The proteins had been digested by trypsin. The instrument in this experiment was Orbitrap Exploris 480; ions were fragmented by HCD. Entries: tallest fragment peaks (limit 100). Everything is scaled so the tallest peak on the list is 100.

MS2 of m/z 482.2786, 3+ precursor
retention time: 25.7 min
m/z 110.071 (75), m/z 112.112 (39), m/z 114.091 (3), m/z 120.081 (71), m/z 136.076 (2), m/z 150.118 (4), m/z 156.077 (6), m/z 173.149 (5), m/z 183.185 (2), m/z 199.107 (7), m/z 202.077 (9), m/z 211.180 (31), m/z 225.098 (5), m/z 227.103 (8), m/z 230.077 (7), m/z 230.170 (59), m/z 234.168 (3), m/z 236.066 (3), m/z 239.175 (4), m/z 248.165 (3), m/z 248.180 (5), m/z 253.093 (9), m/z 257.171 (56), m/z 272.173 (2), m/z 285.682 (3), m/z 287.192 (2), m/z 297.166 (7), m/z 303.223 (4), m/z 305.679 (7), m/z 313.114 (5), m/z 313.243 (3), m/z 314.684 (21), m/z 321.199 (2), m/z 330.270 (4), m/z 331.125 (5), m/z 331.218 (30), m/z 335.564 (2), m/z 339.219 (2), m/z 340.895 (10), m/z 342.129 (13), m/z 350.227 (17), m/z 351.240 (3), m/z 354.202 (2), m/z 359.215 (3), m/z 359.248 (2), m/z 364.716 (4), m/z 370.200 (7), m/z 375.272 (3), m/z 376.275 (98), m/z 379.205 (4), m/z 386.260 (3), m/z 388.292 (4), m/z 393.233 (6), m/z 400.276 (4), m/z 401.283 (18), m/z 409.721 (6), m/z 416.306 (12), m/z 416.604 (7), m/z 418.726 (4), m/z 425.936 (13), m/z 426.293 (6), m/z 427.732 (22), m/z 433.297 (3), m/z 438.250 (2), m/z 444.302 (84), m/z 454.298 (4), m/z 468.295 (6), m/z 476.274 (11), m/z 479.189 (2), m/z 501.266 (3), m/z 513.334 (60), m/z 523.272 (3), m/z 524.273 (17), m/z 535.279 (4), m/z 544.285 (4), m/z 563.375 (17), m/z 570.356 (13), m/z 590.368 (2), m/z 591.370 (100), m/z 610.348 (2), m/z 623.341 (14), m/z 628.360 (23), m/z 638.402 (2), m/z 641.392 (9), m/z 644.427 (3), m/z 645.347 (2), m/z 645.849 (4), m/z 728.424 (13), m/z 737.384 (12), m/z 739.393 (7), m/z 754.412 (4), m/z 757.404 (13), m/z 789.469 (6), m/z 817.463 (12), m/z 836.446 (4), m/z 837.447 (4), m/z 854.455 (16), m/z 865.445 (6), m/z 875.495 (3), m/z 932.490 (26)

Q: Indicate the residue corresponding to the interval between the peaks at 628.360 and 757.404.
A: The difference is 129.044, which corresponds to glutamate (E), residue mass 129.043.

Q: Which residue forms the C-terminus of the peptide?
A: Lysine (K).

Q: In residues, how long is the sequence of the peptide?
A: Residue count: 8.

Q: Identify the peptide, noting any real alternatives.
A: (tmt)-TIFPEDHK(tmt)
Certainty: 99%

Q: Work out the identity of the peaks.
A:
- y1, 376.275
- y2, 513.334
- y2++, 257.171
- y3, 628.360
- y3++, 314.684
- y4, 757.404
- y4++, 379.205
- y5, 854.455
- y5++, 427.732
- y6++, 501.266
- b1, 331.218
- b2, 444.302
- b3, 591.370
- b5, 817.463
- b6, 932.490
- b7++, 535.279
- y1-NH3, 359.248
- y3-H2O, 610.348
- y3-H2O++, 305.679
- y4-H2O, 739.393
- y4-H2O++, 370.200
- y5-H2O, 836.446
- y5-H2O++, 418.726
- b2-H2O, 426.293
- a1, 303.223
- a2, 416.306
- a3, 563.375
- a5, 789.469
- precursor-H2O+++, 476.274
- PE-CO internal, 199.107
- DH-CO internal, 225.098
- PE internal, 227.103
- DH internal, 253.093
- PED internal, 342.129
- PEDH internal, 479.189
- imm H, 110.071
- imm F, 120.081
- cleaved tag, 230.170

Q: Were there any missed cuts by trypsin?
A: None present.